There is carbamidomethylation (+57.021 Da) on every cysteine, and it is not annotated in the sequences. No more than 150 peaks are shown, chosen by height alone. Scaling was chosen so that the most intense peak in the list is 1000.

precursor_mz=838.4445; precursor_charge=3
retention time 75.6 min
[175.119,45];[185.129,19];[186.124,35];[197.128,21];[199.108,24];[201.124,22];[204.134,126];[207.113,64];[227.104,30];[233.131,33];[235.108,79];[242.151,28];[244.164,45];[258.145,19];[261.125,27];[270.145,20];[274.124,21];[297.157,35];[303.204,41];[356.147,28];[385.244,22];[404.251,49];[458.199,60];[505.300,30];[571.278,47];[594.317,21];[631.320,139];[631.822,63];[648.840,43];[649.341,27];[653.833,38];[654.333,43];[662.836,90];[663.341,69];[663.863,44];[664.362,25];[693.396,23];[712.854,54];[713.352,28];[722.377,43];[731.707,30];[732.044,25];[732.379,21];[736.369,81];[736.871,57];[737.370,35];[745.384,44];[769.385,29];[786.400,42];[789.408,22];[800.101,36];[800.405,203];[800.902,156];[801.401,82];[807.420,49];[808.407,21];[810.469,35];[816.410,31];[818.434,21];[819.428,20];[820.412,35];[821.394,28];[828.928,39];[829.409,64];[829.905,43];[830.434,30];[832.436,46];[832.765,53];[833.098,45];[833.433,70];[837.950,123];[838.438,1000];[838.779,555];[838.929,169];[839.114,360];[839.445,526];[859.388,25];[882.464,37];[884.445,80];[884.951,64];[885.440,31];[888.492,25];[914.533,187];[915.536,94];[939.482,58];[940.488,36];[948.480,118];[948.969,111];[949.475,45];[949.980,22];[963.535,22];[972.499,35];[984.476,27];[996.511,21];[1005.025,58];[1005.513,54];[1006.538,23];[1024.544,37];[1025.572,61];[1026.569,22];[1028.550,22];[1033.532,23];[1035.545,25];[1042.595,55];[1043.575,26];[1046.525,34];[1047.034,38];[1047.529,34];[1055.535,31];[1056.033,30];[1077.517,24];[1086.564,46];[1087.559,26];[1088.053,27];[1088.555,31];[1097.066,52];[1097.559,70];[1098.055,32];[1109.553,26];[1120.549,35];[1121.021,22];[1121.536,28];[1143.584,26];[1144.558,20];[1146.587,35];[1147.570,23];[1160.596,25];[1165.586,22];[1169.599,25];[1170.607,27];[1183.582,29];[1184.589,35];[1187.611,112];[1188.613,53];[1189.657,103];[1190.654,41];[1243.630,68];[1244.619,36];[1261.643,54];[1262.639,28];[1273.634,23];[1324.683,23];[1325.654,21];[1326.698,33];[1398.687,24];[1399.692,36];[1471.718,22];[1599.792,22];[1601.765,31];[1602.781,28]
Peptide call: DRADLPTLGFTHFQPAQLTTVGK (very high)
Chemical formula: C113H177N31O34; Precursor error: +1.7 ppm; Protein match: Adenylosuccinate lyase (Adsl, P54822); Organism: Mus musculus; Order taken from the database: R2-D4, P6-T7, P15-A16, G22-K23
What each peak is: 204.134 is y2; 303.204 is y3; 404.251 is y4; 505.300 is y5; 914.533 is y9; 1042.595 is y10; 1189.657 is y11; 1326.698 is y12; 663.863 is y12(2+); 1028.550 is y19(2+); 800.101 is y22(3+); 458.199 is b4; 571.278 is b5; 769.385 is b7; 882.464 is b8; 939.482 is b9; 1086.564 is b10; 1187.611 is b11; 594.317 is b11(2+); 1324.683 is b12; 662.836 is b12(2+); 1471.718 is b13; 736.369 is b13(2+); 1599.792 is b14; 800.405 is b14(2+); 884.445 is b16(2+); 948.480 is b17(2+); 1005.025 is b18(2+); 1055.535 is b19(2+); 186.124 is y2-18; 1025.572 is y10-17; 807.420 is y15-18(2+); 1169.599 is b11-18; 653.833 is b12-18(2+); 654.333 is b12-17(2+); 996.511 is b18-17(2+); 1046.525 is b19-18(2+); 1097.066 is b20-18(2+); 1146.587 is b21-18(2+); 832.436 is parent-18(3+); 838.438 is parent(3+); 199.108 is internal PT; 201.124 is internal TV; 242.151 is internal QL; 258.145 is internal TVG; 297.157 is internal QPA; 663.341 is b12(2+) 13C; 664.362 is y12(2+) 13C; 736.871 is b13(2+) 13C; 737.370 is b13(2+) 13C2; 800.902 is b14(2+) 13C; 801.401 is b14(2+) 13C2; 832.765 is parent-18(3+) 13C; 833.098 is parent-18(3+) 13C2; 833.433 is parent-18(3+) 13C3; 838.779 is parent(3+) 13C; 839.114 is parent(3+) 13C2; 839.445 is parent(3+) 13C3; 884.951 is b16(2+) 13C; 915.536 is y9 13C; 940.488 is b9 13C; 1026.569 is y10-17 13C; 1047.034 is b19-18(2+) 13C; 1047.529 is b19-18(2+) 13C2; 1056.033 is b19(2+) 13C; 1087.559 is b10 13C; 1088.555 is b10 13C2; 1097.559 is b20-18(2+) 13C; 1098.055 is b20-18(2+) 13C2; 1170.607 is b11-18 13C; 1188.613 is b11 13C; 1190.654 is y11 13C

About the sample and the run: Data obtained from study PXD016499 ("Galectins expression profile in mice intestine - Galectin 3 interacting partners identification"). The sample comes from Mus musculus. The proteins were cleaved with trypsin. Fragmentation was done with HCD.